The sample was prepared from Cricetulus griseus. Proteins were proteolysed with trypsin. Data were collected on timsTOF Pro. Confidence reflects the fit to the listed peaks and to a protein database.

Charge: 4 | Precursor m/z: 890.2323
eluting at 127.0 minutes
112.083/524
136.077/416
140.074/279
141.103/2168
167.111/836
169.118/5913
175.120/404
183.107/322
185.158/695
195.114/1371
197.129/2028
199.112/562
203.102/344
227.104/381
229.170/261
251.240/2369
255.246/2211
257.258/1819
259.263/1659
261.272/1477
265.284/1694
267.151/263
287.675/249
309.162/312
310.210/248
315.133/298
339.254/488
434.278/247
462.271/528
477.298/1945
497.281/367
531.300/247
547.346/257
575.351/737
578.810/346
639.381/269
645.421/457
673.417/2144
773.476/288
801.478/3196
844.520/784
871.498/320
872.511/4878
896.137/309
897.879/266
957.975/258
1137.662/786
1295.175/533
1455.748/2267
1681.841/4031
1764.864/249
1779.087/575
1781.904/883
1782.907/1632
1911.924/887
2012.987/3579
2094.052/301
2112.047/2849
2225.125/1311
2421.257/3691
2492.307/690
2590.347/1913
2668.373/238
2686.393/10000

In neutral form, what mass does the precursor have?
The m/z less the proton mass (1.00728), all multiplied by 4, is 3556.900 Da.

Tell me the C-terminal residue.
Arginine, written R.

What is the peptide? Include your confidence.
[+304.2071]-TAPVQAPPAPVLVTETPEPAMPSGVYRPPGAR (confidence 99%)

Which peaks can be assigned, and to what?
175.120 y1, 497.281 y5, 578.810 y11 2+, 1455.748 y14, 1681.841 y16, 1782.907 y17, 1911.924 y18, 2012.987 y19, 2112.047 y20, 2225.125 y21, 2421.257 y23, 2492.307 y24, 1295.175 y25 2+, 2686.393 y26, 896.137 y26 3+, 477.298 b2, 673.417 b4, 801.478 b5, 872.511 b6, 1137.662 b9, 1764.864 y17-H2O, 2094.052 y20-H2O, 2668.373 y26-H2O, 645.421 a4, 844.520 a6, 195.114 int PP, 197.129 int PV, 227.104 int PE, 310.210 int PVL, 462.271 int PPAPV, 575.351 int PPAPVL, 136.077 Y immonium

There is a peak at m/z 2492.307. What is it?
The ion observed at m/z 2492.307 is y24. It represents the last 24 residues (APVLVTETPEPAMPSGVYRPPGAR), charge 1+.

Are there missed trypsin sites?
The peptide contains none.

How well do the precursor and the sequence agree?
-1.0 ppm, based on a calculated m/z of 890.2332.